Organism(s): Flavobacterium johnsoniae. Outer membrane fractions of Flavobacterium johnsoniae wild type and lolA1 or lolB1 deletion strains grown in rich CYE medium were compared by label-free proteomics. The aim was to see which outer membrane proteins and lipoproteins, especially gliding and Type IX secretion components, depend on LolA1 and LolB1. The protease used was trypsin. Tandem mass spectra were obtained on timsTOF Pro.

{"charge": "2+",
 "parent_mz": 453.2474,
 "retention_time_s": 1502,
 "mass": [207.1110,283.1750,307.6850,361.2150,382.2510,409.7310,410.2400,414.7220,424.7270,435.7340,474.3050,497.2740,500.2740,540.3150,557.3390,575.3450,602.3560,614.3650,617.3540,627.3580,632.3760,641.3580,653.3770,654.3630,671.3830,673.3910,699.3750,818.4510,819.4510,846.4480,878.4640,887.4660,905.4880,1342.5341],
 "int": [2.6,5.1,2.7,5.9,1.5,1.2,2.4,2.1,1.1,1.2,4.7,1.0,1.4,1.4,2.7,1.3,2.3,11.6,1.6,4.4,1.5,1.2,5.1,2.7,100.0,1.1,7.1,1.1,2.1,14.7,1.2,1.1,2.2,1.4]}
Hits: none found